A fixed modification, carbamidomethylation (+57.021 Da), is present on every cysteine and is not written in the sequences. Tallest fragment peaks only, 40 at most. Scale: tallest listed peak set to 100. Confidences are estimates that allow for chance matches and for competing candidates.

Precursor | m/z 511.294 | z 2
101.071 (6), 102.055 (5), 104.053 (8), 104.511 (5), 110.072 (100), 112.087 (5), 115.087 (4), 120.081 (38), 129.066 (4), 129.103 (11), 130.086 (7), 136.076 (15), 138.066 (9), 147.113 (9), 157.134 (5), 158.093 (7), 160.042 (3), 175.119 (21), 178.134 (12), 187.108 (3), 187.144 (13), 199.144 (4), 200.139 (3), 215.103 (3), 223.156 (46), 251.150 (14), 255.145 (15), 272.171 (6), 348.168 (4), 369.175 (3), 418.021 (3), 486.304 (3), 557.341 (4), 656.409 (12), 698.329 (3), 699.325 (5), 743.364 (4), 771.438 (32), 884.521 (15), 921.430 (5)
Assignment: HIDVATLPR [almost certain]
Elemental formula: C45H76N14O13; Calculated monoisotopic mass: 1020.5716 Da; Matched intensity: 61%; Backbone bonds with an ion: 7 of 8; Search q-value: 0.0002; From protein: SAM-dependent MTase RsmB/NOP-type domain-containing protein (BB2175, A0A0H3LRY7); Species: Bordetella bronchiseptica; Order not fixed by the main ion series: T6-L7
Matched peaks:
* 110.072 = imm. H
* 112.087 = imm. R-NH3
* 158.093 = y1-NH3
* 175.119 = y1
* 187.108 = DV-CO internal
* 215.103 = DV internal
* 223.156 = a2
* 251.150 = b2
* 255.145 = y2-NH3
* 272.171 = y2
* 348.168 = b3-H2O
* 486.304 = y4
* 557.341 = y5
* 656.409 = y6
* 771.438 = y7
* 884.521 = y8

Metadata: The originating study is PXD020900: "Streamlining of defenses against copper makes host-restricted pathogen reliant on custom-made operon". The sample was prepared from Bordetella bronchiseptica. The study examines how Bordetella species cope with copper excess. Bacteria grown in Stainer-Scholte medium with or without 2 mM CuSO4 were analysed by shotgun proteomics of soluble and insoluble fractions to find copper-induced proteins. Experimental condition: material: cells; medium: Stainer-Scholte medium. The protease here was trypsin. Instrument for these spectra: Q Exactive.